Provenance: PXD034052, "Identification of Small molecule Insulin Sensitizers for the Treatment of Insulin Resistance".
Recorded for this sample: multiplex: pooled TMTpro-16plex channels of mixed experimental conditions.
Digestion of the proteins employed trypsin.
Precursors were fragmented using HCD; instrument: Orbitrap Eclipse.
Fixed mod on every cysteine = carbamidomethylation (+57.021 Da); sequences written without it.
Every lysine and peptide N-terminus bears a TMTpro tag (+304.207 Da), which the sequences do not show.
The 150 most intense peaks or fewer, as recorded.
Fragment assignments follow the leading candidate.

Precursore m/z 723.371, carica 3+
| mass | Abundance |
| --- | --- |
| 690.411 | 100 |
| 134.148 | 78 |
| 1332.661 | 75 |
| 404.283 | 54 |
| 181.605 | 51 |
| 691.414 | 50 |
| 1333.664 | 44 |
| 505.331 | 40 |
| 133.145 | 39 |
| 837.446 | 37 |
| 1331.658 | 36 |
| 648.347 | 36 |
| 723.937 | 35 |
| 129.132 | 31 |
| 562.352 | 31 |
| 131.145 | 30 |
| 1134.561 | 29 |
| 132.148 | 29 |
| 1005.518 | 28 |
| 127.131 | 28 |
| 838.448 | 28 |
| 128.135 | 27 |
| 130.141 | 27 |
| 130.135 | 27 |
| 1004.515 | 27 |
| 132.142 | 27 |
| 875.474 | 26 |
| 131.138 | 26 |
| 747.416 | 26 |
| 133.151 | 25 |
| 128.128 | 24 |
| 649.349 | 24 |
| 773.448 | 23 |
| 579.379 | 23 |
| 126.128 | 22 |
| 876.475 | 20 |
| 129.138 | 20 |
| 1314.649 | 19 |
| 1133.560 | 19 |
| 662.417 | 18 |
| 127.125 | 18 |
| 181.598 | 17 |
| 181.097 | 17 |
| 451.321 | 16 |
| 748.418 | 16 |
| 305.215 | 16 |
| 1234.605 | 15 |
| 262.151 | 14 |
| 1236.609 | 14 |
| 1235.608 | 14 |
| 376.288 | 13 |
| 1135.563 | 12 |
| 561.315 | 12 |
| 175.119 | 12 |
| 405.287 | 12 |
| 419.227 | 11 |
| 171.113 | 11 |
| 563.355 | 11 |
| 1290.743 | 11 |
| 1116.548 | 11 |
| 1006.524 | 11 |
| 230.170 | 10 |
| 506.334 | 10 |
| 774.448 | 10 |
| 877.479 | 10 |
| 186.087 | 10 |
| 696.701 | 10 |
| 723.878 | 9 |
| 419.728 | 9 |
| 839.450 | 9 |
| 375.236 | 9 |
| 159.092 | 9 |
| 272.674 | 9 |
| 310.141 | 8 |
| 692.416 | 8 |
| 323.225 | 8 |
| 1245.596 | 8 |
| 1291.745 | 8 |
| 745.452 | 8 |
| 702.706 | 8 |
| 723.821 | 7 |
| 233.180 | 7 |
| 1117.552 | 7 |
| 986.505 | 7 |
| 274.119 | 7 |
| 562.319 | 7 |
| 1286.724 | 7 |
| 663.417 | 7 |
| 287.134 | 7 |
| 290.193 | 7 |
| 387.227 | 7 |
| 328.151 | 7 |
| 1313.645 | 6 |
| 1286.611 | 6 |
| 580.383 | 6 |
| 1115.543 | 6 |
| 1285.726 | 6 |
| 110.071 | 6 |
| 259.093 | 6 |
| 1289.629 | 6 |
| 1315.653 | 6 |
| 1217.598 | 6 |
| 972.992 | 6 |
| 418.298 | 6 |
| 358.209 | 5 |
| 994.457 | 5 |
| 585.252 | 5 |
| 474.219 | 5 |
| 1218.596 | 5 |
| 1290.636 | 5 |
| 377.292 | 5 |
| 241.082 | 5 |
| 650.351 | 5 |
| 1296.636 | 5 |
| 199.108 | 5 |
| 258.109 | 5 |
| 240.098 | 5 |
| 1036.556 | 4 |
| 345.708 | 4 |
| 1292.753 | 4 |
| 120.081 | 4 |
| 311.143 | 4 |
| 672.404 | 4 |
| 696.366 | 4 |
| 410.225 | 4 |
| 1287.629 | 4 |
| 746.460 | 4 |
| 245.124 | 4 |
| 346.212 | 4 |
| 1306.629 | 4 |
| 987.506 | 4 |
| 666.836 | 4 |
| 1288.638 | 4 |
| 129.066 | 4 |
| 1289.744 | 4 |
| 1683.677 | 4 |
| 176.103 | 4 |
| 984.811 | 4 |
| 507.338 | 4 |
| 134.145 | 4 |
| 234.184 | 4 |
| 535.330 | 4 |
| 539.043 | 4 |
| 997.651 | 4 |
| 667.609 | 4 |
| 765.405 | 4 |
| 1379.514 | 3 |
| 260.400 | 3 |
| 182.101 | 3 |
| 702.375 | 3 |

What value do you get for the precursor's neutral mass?
(m/z − 1.00728) × 3 = 2167.091 Da.

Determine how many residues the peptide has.
Peptide length = 16 residues.

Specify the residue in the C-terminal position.
Arginine (R)

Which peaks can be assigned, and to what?
175.119 (y1 +R) | 262.151 (y2 +S) | 375.236 (y3 +L) | 561.315 (y4 +W) | 648.347 (y5 +S) | 747.416 (y6 +V) | 875.474 (y7 +Q) | 1004.515 (y8 +E) | 1133.560 (y9 +E) | 1234.605 (y10 +T) | 1331.658 (y11 +P) | 404.283 (b1 +V) | 505.331 (b2 +T) | 562.352 (b3 +G) | 690.411 (b4 +Q) | 837.446 (b5 +M[+15.9949]) | 245.124 (y2-17) | 358.209 (y3-17) | 986.505 (y8-18) | 1115.543 (y9-18) | 1313.645 (y11-18) | 672.404 (b4-18) | 773.448 (b5-64) | 376.288 (a1) | 662.417 (a4) | 171.113 (int(PT-28)) | 181.097 (int(PT-18)) | 186.087 (int(GQ)) | 199.108 (int(PT)) | 240.098 (int(EQ-18)) | 241.082 (int(EE-18)) | 258.109 (int(EQ)) | 259.093 (int(EE)) | 274.119 (int(SW)) | 287.134 (int(TGQ)) | 310.141 (int(PTE-18)) | 328.151 (int(PTE)) | 585.252 (int(PTEEQ)) | 159.092 (imm. W) | 305.215 (cleaved tag) | 126.128 (tag reporter) | 127.125 (tag reporter) | 127.131 (tag reporter) | 128.128 (tag reporter) | 128.135 (tag reporter) | 129.132 (tag reporter) | 129.138 (tag reporter) | 130.135 (tag reporter) | 130.141 (tag reporter) | 131.138 (tag reporter) | 131.145 (tag reporter) | 132.142 (tag reporter) | 132.148 (tag reporter) | 133.145 (tag reporter) | 133.151 (tag reporter) | 134.145 (tag reporter) | 134.148 (tag reporter) | 182.101 (int(PT-18) isotope) | 377.292 (a1 isotope) | 405.287 (b1 isotope) | 506.334 (b2 isotope) | 507.338 (b2 2nd isotope) | 562.319 (y4 isotope) | 563.355 (b3 isotope) | 649.349 (y5 isotope) | 650.351 (y5 2nd isotope) | 663.417 (a4 isotope) | 691.414 (b4 isotope) | 692.416 (b4 2nd isotope) | 748.418 (y6 isotope) | 774.448 (b5-64 isotope) | 838.448 (b5 isotope) | 839.450 (b5 2nd isotope) | 876.475 (y7 isotope) | 877.479 (y7 2nd isotope) | 987.506 (y8-18 isotope) | 1005.518 (y8 isotope) | 1006.524 (y8 2nd isotope) | 1235.608 (y10 isotope) | 1236.609 (y10 2nd isotope)

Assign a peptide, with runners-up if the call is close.
#1 VTGQM[+15.9949]PTEEQVSWLSR (0.99)

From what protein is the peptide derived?
Citrate synthase, mitochondrial (Cs, Q9CZU6), residues 124 to 139.

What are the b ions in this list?
b1, b2, b3, b4 and b5.

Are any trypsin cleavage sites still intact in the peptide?
No missed sites.